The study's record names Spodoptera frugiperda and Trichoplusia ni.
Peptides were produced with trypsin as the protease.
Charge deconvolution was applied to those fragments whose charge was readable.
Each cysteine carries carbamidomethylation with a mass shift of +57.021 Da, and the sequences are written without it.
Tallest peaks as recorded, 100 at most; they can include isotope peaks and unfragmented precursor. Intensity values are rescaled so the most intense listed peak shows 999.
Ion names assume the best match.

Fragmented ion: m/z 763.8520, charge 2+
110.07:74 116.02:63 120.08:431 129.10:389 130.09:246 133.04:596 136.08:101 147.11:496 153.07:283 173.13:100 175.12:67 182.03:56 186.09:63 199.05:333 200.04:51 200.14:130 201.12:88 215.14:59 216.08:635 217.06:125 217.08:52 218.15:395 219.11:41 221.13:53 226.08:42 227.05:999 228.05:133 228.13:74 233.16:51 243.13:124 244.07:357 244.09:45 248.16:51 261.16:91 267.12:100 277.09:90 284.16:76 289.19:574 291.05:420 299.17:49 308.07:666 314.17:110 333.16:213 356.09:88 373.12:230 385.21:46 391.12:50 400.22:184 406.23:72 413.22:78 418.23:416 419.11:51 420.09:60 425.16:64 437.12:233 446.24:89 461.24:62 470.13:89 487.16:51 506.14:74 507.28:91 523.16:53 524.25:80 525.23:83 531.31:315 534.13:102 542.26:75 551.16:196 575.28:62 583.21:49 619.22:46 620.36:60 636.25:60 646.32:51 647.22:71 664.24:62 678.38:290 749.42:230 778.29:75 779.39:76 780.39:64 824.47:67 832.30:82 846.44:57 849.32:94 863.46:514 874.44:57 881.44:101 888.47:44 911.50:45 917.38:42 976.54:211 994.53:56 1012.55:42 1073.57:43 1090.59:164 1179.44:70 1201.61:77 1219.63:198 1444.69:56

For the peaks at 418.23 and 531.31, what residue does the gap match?
Peak-to-peak difference 113.08; matches leucine or isoleucine (L/I), residue mass 113.08.

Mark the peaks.
147.11: y1 +K
218.15: y2 +A
289.19: y3 +A
418.23: y4 +E
531.31: y5 +L
678.38: y6 +F
749.42: y7 +A
863.46: y8 +N
976.54: y9 +I
1090.59: y10 +N
1219.63: y11 +E
308.07: b2 +CM[+15.9949]
437.12: b3 +E
551.16: b4 +N
664.24: b5 +I
778.29: b6 +N
849.32: b7 +A
129.10: y1-H2O
130.09: y1-NH3
200.14: y2-H2O
201.12: y2-NH3
400.22: y4-H2O
846.44: y8-NH3
1073.57: y10-NH3
1201.61: y11-H2O
244.07: b2-CH4SO
373.12: b3-CH4SO
419.11: b3-H2O
487.16: b4-CH4SO
534.13: b4-NH3
647.22: b5-NH3
832.30: b7-NH3
133.04: a1
523.16: a4
636.25: a5
186.09: int NA
215.14: int LE-CO
219.11: int AF
226.08: int EN-H2O
228.13: int NI
233.16: int FL-CO
243.13: int LE
244.09: int EN
261.16: int FL
277.09: int M[+15.9949]E
299.17: int INA
314.17: int LEA
333.16: int NAF
385.21: int LEAA
413.22: int NINA
446.24: int INAF
461.24: int AFLE
120.08: imm(F)

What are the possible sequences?
CM[+15.9949]ENINAFLEAAK (99%)

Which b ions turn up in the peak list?
b2, b3, b4, b5, b6 and b7.

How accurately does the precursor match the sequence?
-0.7 ppm, based on a calculated m/z of 763.8525.

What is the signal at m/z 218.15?
That peak, m/z 218.15, is y2: the last 2 residues (AK), charge 1+.

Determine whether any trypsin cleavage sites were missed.
No missed sites.